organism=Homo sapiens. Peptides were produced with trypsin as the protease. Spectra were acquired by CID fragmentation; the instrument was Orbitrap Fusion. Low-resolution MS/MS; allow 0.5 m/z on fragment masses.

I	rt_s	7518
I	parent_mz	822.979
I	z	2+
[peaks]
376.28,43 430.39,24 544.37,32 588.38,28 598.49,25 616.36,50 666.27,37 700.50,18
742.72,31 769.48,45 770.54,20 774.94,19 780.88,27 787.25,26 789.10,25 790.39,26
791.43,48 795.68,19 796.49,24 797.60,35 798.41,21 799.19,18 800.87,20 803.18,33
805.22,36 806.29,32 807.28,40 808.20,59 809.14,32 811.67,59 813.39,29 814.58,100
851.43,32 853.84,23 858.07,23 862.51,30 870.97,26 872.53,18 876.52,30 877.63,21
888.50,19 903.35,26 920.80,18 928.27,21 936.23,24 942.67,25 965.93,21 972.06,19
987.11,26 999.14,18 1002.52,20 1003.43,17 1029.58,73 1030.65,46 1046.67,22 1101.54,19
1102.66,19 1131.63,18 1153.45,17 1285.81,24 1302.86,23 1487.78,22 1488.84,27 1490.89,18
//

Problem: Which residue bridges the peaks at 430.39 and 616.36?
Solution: With a residue mass of 186.08, tryptophan (W) matches the gap of 185.97.

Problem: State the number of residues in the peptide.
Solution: 10 residues in total.

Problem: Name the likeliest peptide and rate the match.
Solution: (+229.16)-ISWPYPQPAK(+229.16) - almost certain, 98%

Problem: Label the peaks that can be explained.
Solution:
mz,ion
1029.58,y7
616.36,b3
1030.65,y7 isotope
769.48,y5
376.28,y1
544.37,y3
876.52,b5
588.38,a3
430.39,b2
877.63,b5 isotope
770.54,y5 isotope
1101.54,b7

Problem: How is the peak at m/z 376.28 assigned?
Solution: Ion: y1. m/z: 376.28. Corresponds to the last residue (K), charge 1+.

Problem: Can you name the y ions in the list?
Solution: y1, y3, y5 and y7.